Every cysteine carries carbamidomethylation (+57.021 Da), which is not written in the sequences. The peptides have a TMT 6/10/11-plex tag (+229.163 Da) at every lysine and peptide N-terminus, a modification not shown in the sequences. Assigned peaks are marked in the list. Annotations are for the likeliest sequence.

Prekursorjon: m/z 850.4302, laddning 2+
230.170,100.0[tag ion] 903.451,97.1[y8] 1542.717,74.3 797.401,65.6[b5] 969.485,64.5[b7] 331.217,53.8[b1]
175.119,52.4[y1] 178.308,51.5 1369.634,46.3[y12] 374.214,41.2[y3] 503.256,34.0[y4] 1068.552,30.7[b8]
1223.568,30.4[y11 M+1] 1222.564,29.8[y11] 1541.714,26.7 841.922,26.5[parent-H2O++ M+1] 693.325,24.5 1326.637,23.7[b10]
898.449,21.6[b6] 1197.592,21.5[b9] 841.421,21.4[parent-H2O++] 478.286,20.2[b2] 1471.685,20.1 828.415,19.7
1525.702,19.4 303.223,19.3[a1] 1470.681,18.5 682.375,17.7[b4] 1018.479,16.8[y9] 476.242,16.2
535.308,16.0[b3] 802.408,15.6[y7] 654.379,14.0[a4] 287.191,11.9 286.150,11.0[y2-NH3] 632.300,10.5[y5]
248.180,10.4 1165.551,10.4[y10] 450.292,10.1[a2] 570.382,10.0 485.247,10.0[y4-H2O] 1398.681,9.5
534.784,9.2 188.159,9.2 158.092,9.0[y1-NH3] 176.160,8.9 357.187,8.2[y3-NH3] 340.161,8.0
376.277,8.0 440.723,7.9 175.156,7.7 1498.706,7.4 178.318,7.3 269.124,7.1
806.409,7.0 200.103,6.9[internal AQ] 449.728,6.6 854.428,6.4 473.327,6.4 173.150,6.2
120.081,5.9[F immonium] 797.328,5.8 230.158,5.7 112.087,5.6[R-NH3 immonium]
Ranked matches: {"TFGFDTAVEEAQR": "near certain"}
PTMs: only the fixed ones; Share of listed intensity explained: 69%; Cleavages seen: 11 of 12; Stretches of unproven order: A11-Q12

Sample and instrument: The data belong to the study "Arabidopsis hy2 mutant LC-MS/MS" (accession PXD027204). The sample was prepared from Arabidopsis thaliana. Recorded for this sample: strain: Col-4; material: seedlings; genotype: wild type; medium: half-strength Murashige and Skoog, 1% sucrose, agar; fraction: 5. The peptides result from digestion with trypsin. Which instrument and fragmentation? Orbitrap Fusion Lumos and HCD.